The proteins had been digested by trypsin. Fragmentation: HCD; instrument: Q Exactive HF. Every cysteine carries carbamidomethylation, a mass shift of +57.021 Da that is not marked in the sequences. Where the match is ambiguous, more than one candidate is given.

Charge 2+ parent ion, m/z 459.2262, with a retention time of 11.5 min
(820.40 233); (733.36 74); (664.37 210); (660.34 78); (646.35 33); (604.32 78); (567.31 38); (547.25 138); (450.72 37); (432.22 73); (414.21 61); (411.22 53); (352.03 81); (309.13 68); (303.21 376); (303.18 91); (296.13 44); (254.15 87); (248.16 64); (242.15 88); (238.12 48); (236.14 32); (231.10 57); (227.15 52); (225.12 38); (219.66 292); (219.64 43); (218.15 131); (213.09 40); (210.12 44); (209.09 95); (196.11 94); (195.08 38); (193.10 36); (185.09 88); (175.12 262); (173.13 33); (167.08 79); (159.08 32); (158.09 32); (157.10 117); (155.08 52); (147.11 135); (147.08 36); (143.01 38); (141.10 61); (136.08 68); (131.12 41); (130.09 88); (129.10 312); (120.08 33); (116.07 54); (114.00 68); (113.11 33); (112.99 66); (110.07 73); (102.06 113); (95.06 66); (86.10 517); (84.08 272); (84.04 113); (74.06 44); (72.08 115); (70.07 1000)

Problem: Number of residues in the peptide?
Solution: Its length is 7 residues.

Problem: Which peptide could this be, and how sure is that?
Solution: PSEWDKR
How sure: secure, 98%
Close rivals: none

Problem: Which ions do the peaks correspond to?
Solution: 70.07 Imm-P, 303.21 y2, 84.08 Imm-K-NH3, 175.12 y1, 820.40 y6, 157.10 a2, 84.04 Imm-E-H2O, 102.06 Imm-E, 185.09 b2, 167.08 b2-H2O, 604.32 y4, 733.36 y5, 296.13 b3-H2O, 158.09 y1-NH3

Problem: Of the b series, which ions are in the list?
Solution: b2.

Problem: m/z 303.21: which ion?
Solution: m/z 303.21 is due to y2, that is, the last 2 residues (KR), charge 1+.

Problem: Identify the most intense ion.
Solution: Ion: Imm-P. m/z: 70.07. Corresponds to the immonium ion of proline.

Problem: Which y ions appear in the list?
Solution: y1, y2, y4, y5 and y6.